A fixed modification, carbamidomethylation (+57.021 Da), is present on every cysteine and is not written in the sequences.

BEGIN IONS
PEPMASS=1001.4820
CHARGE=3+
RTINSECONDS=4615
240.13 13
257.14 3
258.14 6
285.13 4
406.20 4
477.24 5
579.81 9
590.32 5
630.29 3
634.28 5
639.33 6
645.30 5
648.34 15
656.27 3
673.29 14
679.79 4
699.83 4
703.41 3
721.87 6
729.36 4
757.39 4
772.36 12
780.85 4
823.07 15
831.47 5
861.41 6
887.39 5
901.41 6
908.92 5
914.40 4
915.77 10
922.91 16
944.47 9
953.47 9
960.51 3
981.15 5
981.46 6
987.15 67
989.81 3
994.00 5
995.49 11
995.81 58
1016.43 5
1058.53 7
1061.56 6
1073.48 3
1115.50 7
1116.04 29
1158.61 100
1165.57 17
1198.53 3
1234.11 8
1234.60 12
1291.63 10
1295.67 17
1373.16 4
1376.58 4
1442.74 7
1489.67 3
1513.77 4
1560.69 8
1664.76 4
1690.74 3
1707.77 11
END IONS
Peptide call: (+43.01)-TLYDHVDEVTCLAFHPTEQILASGSR
Conf.: firm, 99%
PTMs: carbamylation on the N-terminus; Elemental formula: C130H200N36O44S; Precursor mass error: +0.1 ppm; Explained intensity: 75%; Species: Homo sapiens; Precursor neutral mass: 3001.424 Da; Residues whose order the peaks leave open: T10-C11, S23-R26
Explained peaks:
- 240.13: b2-H2O
- 257.14: internal FH-CO
- 258.14: b2
- 285.13: internal FH
- 406.20: y4
- 477.24: y5
- 579.81: y11^2
- 590.32: y6
- 639.33: y12-H2O^2
- 645.30: a5
- 648.34: y12^2
- 673.29: b5
- 679.79: b11-H2O^2
- 703.41: y7
- 721.87: y13^2
- 757.39: y14^2
- 772.36: b6
- 780.85: b13^2
- 831.47: y8
- 861.41: y23^3
- 887.39: b7
- 915.77: y24^3
- 922.91: b15^2
- 944.47: y17^2
- 953.47: y25^3
- 960.51: y9
- 994.00: y18^2
- 995.81: precursor-NH3^3
- 1016.43: b8
- 1058.53: y19^2
- 1061.56: y10
- 1115.50: b9
- 1116.04: y20^2
- 1158.61: y11
- 1165.57: y21^2
- 1198.53: b10-H2O
- 1234.11: y22^2
- 1234.60: y22^2 13C
- 1295.67: y12
- 1373.16: y24^2
- 1376.58: b11
- 1442.74: y13
- 1489.67: b12
- 1513.77: y14
- 1560.69: b13
- 1707.77: b14

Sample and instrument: organism=Homo sapiens. The sample: strain: BT-474; material: cultured breast cancer cells; extract: full proteome, hydrophilic strong anion exchange fractionation; fraction: 20. Peptides were generated by digestion with trypsin. Peptide fragmentation: HCD.